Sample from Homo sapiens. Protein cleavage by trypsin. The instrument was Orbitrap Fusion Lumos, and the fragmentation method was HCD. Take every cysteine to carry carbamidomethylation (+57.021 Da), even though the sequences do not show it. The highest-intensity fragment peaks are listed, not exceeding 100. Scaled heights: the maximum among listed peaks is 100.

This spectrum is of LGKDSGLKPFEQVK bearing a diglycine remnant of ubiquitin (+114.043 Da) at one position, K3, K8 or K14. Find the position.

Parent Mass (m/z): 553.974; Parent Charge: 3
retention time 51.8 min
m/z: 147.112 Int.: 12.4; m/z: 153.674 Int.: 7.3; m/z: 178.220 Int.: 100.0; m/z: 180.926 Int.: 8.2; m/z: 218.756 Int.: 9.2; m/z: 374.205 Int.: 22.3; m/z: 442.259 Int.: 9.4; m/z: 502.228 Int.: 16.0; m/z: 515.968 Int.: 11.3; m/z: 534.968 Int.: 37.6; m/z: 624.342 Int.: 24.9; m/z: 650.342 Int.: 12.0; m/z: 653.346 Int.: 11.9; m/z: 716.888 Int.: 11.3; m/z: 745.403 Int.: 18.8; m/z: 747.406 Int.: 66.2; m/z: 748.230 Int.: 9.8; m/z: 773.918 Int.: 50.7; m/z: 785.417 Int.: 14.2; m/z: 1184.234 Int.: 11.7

The modification is located at K3, i.e. LGK[GG]DSGLKPFEQVK. On the basis of y(11)^2+ at 624.342 and b(7) at 785.417, the site that fits is K3, not K8. Ion(s) y(6)^2+ at 374.205, y(11)^2+ at 624.342 and y(6) at 747.406: match for K3, no match for K14.

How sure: good
Next best: LGKDSGLK[GG]PFEQVK [speculative]
Peak identities (top candidate): 147.112 y(1), 650.342 y(5), 747.406 y(6), 374.205 y(6)^2+, 624.342 y(11)^2+, 745.403 y(12)^2+, 773.918 y(13)^2+, 785.417 b(7), 502.228 int(GK[GG]DS)